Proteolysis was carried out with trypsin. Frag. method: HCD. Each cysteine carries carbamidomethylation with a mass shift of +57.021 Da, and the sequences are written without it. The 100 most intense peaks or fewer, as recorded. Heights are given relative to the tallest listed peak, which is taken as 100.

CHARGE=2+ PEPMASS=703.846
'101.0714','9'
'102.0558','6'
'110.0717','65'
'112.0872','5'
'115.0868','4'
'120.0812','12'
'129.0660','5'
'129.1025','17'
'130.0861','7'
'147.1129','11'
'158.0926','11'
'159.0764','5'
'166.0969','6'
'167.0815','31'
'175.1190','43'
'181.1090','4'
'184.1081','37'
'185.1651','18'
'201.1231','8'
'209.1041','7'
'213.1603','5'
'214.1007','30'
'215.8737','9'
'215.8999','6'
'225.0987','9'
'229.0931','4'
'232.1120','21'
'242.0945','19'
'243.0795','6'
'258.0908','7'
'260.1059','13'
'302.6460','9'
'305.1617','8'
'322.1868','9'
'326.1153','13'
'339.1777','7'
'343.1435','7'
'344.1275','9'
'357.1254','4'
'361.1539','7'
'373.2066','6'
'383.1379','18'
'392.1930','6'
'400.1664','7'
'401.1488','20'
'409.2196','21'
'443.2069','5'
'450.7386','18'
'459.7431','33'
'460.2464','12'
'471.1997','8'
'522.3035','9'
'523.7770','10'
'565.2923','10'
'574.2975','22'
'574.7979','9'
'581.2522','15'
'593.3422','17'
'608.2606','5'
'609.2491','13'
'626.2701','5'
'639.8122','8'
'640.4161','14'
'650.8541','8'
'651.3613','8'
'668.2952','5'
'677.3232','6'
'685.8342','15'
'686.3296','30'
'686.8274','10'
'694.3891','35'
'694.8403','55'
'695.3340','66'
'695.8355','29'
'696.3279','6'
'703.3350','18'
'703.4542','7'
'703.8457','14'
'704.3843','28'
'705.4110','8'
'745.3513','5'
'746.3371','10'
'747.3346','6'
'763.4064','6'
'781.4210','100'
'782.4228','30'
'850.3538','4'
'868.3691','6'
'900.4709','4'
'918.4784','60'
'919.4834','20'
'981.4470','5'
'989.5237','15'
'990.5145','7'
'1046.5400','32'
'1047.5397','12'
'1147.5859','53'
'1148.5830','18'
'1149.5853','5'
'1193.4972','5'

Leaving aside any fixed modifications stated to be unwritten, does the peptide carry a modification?
No, nothing to report.

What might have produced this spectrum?
QMTGAHSTALSFR
Probability correct: 0.99

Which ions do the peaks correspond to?
a1 (101.0714), Imm-H (110.0717), Imm-R-NH3 (112.0872), Imm-F (120.0812), internal GA (129.0660), y1-NH3 (158.0926), internal TG (159.0764), y1 (175.1190), internal AH-CO (181.1090), internal LS (201.1231), internal AH (209.1041), internal HS (225.0987), a2 (232.1120), b2-H2O (242.0945), b2-NH3 (243.0795), b2 (260.1059), y2-NH3 (305.1617), y2 (322.1868), b3-H2O (343.1435), b3-NH3 (344.1275), b3 (361.1539), internal STAL (373.2066), y3-NH3 (392.1930), b4-H2O (400.1664), b4-NH3 (401.1488), y3 (409.2196), y8-H2O++ (450.7386), y8++ (459.7431), y8++ isotope (460.2464), b5-H2O (471.1997), y4 (522.3035), y10++ (523.7770), y11-H2O++ (565.2923), y11++ (574.2975), y11++ isotope (574.7979), y5 (593.3422), b6-H2O (608.2606), b6-NH3 (609.2491), b6 (626.2701), y12++ (639.8122), y6 (694.3891), prec-H2O++ (694.8403), prec-NH3++ (695.3340), prec-NH3++ isotope (695.8355), prec++ (703.8457), y7-H2O (763.4064), y7 (781.4210), y7 isotope (782.4228), b9-NH3 (868.3691), y8-H2O (900.4709), y8 (918.4784), y8 isotope (919.4834), b10-NH3 (981.4470), y9 (989.5237), y10 (1046.5400), y10 isotope (1047.5397), y11 (1147.5859), y11 isotope (1148.5830), y11 2nd isotope (1149.5853)